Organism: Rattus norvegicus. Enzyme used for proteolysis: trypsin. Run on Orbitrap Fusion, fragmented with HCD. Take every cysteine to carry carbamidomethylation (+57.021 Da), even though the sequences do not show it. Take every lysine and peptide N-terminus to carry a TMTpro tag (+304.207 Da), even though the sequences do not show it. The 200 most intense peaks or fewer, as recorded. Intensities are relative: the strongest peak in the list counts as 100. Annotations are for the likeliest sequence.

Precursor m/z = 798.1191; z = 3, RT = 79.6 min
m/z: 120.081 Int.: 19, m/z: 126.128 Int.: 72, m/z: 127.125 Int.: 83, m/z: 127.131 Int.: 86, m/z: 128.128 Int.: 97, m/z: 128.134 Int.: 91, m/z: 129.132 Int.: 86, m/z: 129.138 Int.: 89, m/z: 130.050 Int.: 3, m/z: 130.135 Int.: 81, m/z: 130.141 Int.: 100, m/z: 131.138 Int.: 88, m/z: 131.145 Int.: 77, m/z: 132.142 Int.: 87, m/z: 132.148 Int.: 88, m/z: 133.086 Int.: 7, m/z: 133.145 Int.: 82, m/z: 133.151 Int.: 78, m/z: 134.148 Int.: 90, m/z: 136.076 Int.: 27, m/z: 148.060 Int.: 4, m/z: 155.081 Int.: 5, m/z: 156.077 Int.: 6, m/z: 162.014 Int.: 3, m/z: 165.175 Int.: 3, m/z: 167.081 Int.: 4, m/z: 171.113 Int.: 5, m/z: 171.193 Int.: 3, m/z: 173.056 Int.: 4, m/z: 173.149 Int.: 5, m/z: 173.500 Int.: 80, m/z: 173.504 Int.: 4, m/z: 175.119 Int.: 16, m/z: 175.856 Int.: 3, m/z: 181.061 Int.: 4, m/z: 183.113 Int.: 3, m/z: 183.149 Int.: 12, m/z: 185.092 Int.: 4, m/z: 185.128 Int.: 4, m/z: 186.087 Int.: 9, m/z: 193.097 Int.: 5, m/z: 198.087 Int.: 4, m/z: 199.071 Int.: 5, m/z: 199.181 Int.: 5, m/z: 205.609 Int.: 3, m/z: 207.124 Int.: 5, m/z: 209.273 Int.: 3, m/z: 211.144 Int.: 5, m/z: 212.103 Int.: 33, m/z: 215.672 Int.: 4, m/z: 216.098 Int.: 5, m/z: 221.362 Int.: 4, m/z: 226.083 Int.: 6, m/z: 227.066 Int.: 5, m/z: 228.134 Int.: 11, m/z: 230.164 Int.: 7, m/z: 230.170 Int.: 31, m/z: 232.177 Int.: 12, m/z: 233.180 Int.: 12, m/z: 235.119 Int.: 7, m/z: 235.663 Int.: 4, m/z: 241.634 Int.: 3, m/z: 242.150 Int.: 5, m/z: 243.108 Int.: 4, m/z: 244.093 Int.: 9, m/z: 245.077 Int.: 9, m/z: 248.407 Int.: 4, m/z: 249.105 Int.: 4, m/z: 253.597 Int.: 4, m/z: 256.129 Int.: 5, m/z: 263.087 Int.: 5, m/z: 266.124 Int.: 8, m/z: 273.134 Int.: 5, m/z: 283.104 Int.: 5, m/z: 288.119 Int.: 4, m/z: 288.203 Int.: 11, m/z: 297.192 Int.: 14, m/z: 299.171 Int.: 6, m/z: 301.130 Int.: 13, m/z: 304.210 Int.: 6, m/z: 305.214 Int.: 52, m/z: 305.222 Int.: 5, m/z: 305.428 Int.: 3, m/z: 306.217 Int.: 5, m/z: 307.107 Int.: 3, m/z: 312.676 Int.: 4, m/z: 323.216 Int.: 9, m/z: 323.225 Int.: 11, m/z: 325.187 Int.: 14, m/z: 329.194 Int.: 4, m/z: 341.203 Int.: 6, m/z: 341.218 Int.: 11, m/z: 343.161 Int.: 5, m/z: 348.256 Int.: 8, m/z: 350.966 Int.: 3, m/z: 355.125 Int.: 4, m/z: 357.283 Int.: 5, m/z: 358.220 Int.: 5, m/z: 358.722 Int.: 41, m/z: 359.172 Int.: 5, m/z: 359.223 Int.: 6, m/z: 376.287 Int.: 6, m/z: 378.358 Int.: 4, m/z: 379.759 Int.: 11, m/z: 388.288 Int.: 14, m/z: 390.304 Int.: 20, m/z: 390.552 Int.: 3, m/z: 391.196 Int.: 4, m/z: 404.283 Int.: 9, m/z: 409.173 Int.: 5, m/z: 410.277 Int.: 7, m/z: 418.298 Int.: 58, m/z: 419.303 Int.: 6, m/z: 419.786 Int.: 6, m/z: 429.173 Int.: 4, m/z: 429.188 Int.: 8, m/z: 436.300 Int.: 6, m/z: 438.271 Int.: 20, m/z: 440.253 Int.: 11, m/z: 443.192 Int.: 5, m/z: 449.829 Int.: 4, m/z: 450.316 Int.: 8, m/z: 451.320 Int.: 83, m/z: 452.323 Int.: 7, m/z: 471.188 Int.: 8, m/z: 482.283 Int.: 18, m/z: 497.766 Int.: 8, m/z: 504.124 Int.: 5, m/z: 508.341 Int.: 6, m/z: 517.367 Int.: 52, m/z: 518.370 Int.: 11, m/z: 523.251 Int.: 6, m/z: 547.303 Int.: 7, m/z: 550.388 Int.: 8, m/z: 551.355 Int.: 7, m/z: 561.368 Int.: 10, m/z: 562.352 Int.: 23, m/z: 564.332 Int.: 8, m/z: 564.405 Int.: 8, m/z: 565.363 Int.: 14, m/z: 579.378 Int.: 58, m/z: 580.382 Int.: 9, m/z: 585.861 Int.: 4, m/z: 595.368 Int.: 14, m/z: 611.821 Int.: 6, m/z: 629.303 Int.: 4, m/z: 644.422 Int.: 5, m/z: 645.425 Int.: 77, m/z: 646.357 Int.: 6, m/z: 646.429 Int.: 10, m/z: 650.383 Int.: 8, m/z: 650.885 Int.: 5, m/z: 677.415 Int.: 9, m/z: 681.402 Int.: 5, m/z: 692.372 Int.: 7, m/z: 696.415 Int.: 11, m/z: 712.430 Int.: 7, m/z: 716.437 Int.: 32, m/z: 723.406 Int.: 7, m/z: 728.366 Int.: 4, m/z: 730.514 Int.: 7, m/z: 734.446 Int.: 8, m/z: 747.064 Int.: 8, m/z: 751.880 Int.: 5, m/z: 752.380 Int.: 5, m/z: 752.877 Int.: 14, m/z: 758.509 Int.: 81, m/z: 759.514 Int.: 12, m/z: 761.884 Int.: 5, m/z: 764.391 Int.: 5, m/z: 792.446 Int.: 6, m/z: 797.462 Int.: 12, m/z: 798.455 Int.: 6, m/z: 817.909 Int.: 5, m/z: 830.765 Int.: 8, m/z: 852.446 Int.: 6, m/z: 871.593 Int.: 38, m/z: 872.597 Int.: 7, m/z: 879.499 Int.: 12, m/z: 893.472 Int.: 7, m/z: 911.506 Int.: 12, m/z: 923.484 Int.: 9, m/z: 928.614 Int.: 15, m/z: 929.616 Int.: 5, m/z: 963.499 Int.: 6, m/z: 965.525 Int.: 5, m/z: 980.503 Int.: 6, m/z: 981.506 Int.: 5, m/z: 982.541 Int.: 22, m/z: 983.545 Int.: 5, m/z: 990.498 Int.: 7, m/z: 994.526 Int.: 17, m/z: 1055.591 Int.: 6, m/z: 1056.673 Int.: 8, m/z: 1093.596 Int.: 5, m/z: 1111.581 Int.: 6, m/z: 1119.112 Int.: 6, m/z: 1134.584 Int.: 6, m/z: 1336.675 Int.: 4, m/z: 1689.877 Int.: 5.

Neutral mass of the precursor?
2391.335 Da, the result of (m/z minus 1.00728) times 3.

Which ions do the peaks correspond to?
451.320 y1 +K; 579.378 y2 +Q; 716.437 y3 +H; 358.722 y3++; 879.499 y4 +Y; 440.253 y4++; 994.526 y5 +D; 497.766 y5++; 1093.596 y6 +V; 547.303 y6++; 611.821 y7++ +E; 1336.675 y8 +N; 418.298 b1 +I; 517.367 b2 +V; 645.425 b3 +Q; 758.509 b4 +L; 871.593 b5 +L; 928.614 b6 +G; 1056.673 b7 +Q; 561.368 y2-H2O; 562.352 y2-NH3; 752.877 y10-NH3++; 390.304 a1; 730.514 a4; 792.446 prec-NH3+++; 171.113 int(LG); 186.087 int(GQ); 216.098 int(NE-CO); 226.083 int(NE-H2O); 228.134 int(VQ); 242.150 int(QL); 243.108 int(QN); 244.093 int(NE); 266.124 int(HQ); 273.134 int(YH-CO); 299.171 int(LGQ); 301.130 int(YH); 341.218 int(VQL); 343.161 int(NEV); 429.173 int(GQNE); 429.188 int(YHQ); 136.076 Y immonium; 305.214 whole tag; 126.128 reporter; 127.125 reporter; 127.131 reporter; 128.128 reporter; 128.134 reporter; 129.132 reporter; 129.138 reporter; 130.135 reporter; 130.141 reporter; 131.138 reporter; 131.145 reporter; 132.142 reporter; 132.148 reporter; 133.145 reporter; 133.151 reporter; 134.148 reporter; 306.217 whole tag 13C; 359.223 y3++ 13C; 419.303 b1 13C; 452.323 y1 13C; 518.370 b2 13C; 580.382 y2 13C; 646.429 b3 13C; 759.514 b4 13C; 872.597 b5 13C; 929.616 b6 13C

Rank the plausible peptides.
  IVQLLGQNEVDYHQK (99%)

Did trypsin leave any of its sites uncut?
There are none.

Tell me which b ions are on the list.
b1, b2, b3, b4, b5, b6 and b7.

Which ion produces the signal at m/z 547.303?
It is y6++ at m/z 547.303: the last 6 residues (VDYHQK), charge 2+.

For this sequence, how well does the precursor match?
The calculated m/z equals 798.1209; accordingly, the error equals -2.2 ppm.